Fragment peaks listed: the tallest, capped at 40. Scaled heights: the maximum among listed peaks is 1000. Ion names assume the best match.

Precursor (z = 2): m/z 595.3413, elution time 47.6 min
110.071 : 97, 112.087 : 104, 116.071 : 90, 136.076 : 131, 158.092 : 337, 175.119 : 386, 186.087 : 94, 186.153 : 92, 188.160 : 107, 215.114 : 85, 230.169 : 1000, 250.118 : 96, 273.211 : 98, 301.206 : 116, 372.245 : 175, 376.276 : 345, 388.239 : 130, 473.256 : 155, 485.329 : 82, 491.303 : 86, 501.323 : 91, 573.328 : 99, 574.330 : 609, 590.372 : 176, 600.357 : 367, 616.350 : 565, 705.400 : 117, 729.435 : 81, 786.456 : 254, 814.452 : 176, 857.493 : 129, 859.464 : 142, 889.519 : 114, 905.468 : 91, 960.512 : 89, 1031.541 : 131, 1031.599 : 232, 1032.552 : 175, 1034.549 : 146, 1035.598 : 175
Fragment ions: 175.12 (y1 +R); 574.33 (y6); 859.46 (y9 +GID); 388.24 (b2 +(+229.16)-TG); 501.32 (b3 +I); 616.35 (b4 +D); 729.44 (b5 +L); 786.46 (b6 +G); 857.49 (b7 +A); 158.09 (y1-NH3); 215.11 (y2-NH3); 112.09 (R-NH3 immonium); 230.17 (tag ion)
Suggested sequence: (+229.16)-TGIDLGATGR
Estimated probability: 0.99
Also possible: n/a
PTMs: a TMT 6/10/11-plex tag on the N-terminus
Formula: C47[13C]4H89N14[15N]O17
Calculated mass: 1188.6665 Da
Precursor error: +1.3 ppm
Intensity explained: 50%
Cleavages seen: 8 of 9
Protein: Caper, isoform A (Caper, Q9VM49)
Position in protein: 430-439
Taxon: Drosophila melanogaster
Observed mass: 1188.668 Da

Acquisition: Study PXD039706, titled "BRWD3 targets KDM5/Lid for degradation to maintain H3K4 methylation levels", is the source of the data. Sampled organism(s): Drosophila melanogaster. Conditions of this sample: material: embryos; time: 18-24 h after egg laying; extract: anti-HA immunoprecipitation; mixed conditions: BRWD3-HA IP and Oregon-R control IP, 3 replicates each. enzyme=trypsin. Run on Orbitrap Fusion, fragmented with HCD.